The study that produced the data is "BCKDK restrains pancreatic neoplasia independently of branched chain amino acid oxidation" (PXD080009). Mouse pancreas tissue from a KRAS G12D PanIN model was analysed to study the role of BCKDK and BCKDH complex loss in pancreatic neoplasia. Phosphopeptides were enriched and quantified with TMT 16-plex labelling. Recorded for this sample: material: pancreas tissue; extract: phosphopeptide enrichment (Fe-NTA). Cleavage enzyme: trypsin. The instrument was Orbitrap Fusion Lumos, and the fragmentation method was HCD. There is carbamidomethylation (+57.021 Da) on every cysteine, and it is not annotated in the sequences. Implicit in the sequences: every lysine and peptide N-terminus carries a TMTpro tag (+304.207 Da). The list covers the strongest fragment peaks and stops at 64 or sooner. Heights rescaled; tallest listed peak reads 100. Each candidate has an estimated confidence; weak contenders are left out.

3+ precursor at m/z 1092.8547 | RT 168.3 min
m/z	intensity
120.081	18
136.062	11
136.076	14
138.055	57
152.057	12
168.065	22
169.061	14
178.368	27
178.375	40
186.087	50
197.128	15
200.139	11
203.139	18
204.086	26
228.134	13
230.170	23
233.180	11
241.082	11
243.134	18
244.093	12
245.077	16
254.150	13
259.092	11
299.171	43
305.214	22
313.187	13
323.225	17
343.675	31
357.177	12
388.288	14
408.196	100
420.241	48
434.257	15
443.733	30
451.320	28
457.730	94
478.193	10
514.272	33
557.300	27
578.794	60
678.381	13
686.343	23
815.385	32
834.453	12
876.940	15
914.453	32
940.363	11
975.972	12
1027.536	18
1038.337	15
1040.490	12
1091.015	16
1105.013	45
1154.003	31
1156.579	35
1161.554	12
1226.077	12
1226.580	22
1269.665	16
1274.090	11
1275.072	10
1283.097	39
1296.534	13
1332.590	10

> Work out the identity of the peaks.
186.087 [internal GQ], 200.139 [internal NI-CO], 203.139 [y2], 228.134 [internal NI], 241.082 [internal EE-H2O], 243.134 [internal LE], 244.093 [internal EN], 259.092 [internal EE], 299.171 [internal IGQ], 305.214 [tag ion], 313.187 [y3-H2O], 343.675 [b3 2+], 357.177 [internal LEN], 408.196 [b4 2+], 420.241 [b1], 457.730 [b5 2+], 514.272 [b6 2+], 557.300 [b2], 578.794 [b7 2+], 686.343 [b3], 815.385 [b4], 876.940 [b12 2+], 914.453 [b5], 975.972 [b14-H3PO4 2+], 1027.536 [b6], 1040.490 [b15-H3PO4 2+], 1105.013 [b16-H3PO4 2+], 1154.003 [b16 2+], 1156.579 [b7], 1161.554 [b17-H3PO4 2+], 1226.077 [b18-H3PO4 2+], 1226.580 [b18-H3PO4 2+ isotope], 1269.665 [b8], 1275.072 [b18 2+], 1283.097 [b19-H3PO4 2+]

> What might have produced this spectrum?
DHEEVLEIPDRDS(ph)EEELENIIGQIA [99%]

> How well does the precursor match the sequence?
Computed m/z 1092.8542, giving +0.5 ppm error.

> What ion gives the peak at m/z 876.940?
The signal at m/z 876.940 is annotated b12 2+: the first 12 residues (DHEEVLEIPDRD), charge 2+.

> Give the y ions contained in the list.
y2.